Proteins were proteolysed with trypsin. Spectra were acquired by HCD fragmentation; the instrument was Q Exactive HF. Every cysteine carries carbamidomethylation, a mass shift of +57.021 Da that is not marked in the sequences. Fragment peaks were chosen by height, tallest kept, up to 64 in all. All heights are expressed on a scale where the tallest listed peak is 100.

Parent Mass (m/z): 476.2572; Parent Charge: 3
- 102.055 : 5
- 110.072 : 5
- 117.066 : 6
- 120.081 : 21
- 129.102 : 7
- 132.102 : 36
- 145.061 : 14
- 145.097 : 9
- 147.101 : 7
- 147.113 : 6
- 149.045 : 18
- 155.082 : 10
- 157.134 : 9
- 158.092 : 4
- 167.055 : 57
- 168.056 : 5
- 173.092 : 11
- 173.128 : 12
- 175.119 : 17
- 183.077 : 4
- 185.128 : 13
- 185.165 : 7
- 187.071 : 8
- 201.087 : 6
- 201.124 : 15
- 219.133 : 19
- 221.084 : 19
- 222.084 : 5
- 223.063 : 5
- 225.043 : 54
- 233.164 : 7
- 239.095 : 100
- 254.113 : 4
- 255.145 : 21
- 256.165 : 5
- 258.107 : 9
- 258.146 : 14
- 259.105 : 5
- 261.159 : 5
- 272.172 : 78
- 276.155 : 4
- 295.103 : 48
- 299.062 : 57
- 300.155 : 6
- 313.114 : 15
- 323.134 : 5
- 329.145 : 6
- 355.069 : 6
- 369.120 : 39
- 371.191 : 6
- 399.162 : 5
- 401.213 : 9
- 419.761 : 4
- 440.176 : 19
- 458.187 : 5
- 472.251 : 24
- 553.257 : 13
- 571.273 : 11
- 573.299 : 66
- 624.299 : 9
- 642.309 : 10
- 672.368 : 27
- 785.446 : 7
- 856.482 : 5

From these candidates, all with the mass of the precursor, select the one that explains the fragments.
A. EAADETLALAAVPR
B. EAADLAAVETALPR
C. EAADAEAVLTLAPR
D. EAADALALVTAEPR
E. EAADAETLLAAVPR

Selected: D, EAADALALVTAEPR. A count of matched b and y ions gives 3 for A, 7 for B, 4 for C, 12 for D and 4 for E.

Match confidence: almost certain, 99%
What each peak is: a(1) 102.055, y(1)-NH3 158.092, a(2) 173.092, y(1) 175.119, b(2)-H2O 183.077, b(2) 201.087, b(3)-H2O 254.113, y(2)-NH3 255.145, internal ALA 256.165, internal AAD 258.107, y(2) 272.172, internal DAL 300.155, internal AADA 329.145, internal ADAL 371.191, y(3) 401.213, b(5)-H2O 440.176, b(5) 458.187, y(4) 472.251, b(6)-H2O 553.257, b(6) 571.273, y(5) 573.299, b(7)-H2O 624.299, b(7) 642.309, y(6) 672.368, y(7) 785.446, y(8) 856.482